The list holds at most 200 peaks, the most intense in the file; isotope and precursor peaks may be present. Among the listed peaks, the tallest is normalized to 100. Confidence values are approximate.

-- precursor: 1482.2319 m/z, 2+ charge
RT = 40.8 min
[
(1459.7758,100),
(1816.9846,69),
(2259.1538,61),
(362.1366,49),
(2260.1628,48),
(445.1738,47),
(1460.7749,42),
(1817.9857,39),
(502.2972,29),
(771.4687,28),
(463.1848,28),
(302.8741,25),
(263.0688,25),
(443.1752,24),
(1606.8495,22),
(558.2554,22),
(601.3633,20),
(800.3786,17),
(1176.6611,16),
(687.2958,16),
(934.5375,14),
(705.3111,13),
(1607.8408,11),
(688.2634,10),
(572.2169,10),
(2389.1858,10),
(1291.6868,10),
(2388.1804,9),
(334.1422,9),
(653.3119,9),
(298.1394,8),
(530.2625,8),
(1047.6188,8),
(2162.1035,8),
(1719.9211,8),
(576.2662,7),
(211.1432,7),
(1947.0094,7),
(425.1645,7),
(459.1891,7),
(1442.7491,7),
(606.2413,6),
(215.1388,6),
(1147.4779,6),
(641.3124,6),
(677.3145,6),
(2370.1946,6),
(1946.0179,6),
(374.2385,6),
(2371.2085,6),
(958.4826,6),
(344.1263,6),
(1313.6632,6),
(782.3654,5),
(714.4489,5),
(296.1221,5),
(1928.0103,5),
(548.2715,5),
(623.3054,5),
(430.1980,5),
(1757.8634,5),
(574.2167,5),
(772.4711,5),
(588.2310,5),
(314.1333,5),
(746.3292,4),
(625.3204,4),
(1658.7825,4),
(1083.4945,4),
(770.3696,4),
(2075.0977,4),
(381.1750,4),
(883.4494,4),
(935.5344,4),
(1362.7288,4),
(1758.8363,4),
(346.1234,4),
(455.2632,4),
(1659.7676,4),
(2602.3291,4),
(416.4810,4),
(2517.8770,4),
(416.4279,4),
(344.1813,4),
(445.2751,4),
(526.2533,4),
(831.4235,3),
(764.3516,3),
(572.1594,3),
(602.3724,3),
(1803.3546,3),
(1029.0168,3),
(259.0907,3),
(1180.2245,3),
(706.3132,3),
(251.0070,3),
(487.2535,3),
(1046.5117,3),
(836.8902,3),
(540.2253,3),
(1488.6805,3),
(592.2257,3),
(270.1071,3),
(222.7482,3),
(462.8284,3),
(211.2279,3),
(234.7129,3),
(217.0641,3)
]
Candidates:
#1 M(+15.99)DVTIEPSEEPLFPADELYGIVGANLK (prob. 0.99)
Mods: oxidation on M1
Protein match: Methylcrotonoyl-CoA carboxylase beta chain, mitochondrial (Mccc2, Q3ULD5)
Protein positions: 300-326
Organism: Mus musculus
Observed mass: 2962.449 Da
Fragment matches: {"211.1432": "internal PL", "215.1388": "internal TI", "259.0907": "internal EE", "263.0688": "b2+", "296.1221": "internal EPS-H2O", "298.1394": "b3-CH4SO+", "314.1333": "internal EPS", "334.1422": "a3+", "344.1263": "b3-H2O+", "344.1813": "internal TIE", "346.1234": "internal SEE", "362.1366": "b3+", "374.2385": "y3+", "443.1752": "internal EPSE", "445.1738": "b4-H2O+", "445.2751": "y4+", "455.2632": "internal PLFP", "463.1848": "b4+", "487.2535": "internal EPLF", "502.2972": "y5+", "526.2533": "internal PADEL", "540.2253": "internal PSEEP", "548.2715": "a5+", "558.2554": "b5-H2O+", "576.2662": "b5+", "601.3633": "y6+", "602.3724": "y6+ M+1", "641.3124": "b6-CH4SO+", "653.3119": "internal PSEEPL", "677.3145": "a6+", "687.2958": "b6-H2O+", "705.3111": "b6+", "706.3132": "b6+ M+1", "714.4489": "y7+", "771.4687": "y8+", "772.4711": "y8+ M+1", "934.5375": "y9+", "935.5344": "y9+ M+1", "1029.0168": "y19-H2O++", "1047.6188": "y10+", "1147.4779": "b10+", "1176.6611": "y11+", "1291.6868": "y12+", "1362.7288": "y13+", "1442.7491": "y14-NH3+", "1459.7758": "y14+", "1460.7749": "y14+ M+1", "1606.8495": "y15+", "1607.8408": "y15+ M+1", "1719.9211": "y16+", "1816.9846": "y17+", "1817.9857": "y17+ M+1", "1928.0103": "y18-H2O+", "1946.0179": "y18+", "1947.0094": "y18+ M+1", "2162.1035": "y20+", "2259.1538": "y21+", "2260.1628": "y21+ M+1", "2370.1946": "y22-H2O+", "2371.2085": "y22-H2O+ M+1", "2388.1804": "y22+", "2389.1858": "y22+ M+1", "2602.3291": "y24+"}

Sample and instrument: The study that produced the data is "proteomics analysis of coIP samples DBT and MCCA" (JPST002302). Organism: Mus musculus. Recorded for this sample: genotype: wild type; treatment: anti-MCCA antibody pull-down. Proteolytic enzyme: trypsin. Spectra from Q Exactive, fragmentation method HCD.